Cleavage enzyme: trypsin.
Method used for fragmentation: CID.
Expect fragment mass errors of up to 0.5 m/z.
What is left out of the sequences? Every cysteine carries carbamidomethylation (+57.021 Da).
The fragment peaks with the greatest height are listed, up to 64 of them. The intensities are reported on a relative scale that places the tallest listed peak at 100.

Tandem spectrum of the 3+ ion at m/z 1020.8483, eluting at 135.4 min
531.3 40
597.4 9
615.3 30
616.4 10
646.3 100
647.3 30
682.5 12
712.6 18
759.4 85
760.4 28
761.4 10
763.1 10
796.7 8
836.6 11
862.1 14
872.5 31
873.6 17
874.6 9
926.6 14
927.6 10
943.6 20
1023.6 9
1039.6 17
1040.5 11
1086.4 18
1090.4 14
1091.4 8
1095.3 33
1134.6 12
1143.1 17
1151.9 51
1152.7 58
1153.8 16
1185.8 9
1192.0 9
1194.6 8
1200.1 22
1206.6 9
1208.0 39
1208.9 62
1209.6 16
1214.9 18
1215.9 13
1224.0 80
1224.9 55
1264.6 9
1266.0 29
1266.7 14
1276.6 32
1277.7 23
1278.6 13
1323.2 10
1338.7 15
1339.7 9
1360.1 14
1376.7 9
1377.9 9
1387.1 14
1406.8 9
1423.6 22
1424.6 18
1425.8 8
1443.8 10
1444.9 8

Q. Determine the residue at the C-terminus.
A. R = arginine.

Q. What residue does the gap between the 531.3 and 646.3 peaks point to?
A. Spacing 115.0 -> aspartate (D), residue mass 115.0.

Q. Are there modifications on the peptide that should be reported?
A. Reportable modification: yes; oxidation on M19.

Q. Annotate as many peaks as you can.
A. 531.3 -> y4 | 615.3 -> b5 | 616.4 -> b5 iso1 | 646.3 -> y5 | 647.3 -> y5 iso1 | 759.4 -> y6 | 760.4 -> y6 iso1 | 763.1 -> b14^2 | 862.1 -> y15^2 | 872.5 -> y7 | 873.6 -> y7 iso1 | 926.6 -> y16^2 or b8 | 943.6 -> y8 | 1039.6 -> b9 | 1040.5 -> b9 iso1 | 1090.4 -> y9 | 1091.4 -> y9 iso1 | 1095.3 -> b20^2 | 1151.9 -> b21^2 | 1152.7 -> b10 | 1153.8 -> b10 iso1 | 1208.0 -> b22^2 | 1224.0 -> y22^2 | 1266.0 -> b23^2 | 1276.6 -> y11 | 1277.7 -> y11 iso1 | 1338.7 -> b12 | 1339.7 -> b12 iso1 | 1423.6 -> y12 | 1424.6 -> y12 iso1 | 1443.8 -> b26^2

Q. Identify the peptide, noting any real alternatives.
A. DKEEIPLTILGEGEIFGEM[Oxidation]ALIDNQNR
Certainty: 99%
Alternatives: none found